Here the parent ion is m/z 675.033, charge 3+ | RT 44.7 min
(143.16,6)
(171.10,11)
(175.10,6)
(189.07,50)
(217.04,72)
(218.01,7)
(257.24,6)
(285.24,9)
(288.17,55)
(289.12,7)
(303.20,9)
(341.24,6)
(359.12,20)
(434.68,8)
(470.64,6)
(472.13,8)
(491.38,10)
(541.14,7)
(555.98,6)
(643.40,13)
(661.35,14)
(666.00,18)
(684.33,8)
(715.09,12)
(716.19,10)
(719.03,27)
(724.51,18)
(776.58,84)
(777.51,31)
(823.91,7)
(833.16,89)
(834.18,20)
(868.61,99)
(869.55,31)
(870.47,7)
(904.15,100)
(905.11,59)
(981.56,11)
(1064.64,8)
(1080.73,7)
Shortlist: {"SEAALDDLQVLPKPQDRK": 0.99}
Modified residues: none | Molecular formula: C87H147N25O30 | Explained intensity: 72% | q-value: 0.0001 | Protein's organism: Mus musculus | Neutral mass: 2022.077 Da
Ions assigned:
mz,ion
189.07,a2
217.04,b2
285.24,y2-H2O
288.17,b3
303.20,y2
341.24,b4-H2O
359.12,b4
434.68,y7++
491.38,y8++
541.14,y9++
555.98,y14+++
643.40,y5
661.35,y11++
684.33,b7-H2O
719.03,y12++
776.58,y13++
823.91,y14-H2O++
833.16,y14++
868.61,y15++ or y7
904.15,y16++
981.56,y8
1080.73,y9

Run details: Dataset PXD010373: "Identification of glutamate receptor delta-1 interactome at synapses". This sample is of Mus musculus origin. Sample conditions: strain: Swiss; material: brain synaptic membrane fraction; time: postnatal day 15; extract: immunoprecipitation, on-bead tryptic digest. The proteins were cleaved with trypsin. The mass spectrometer used was Orbitrap Fusion Lumos, with HCD as the fragmentation method. Expect fragment mass errors of up to 0.5 m/z.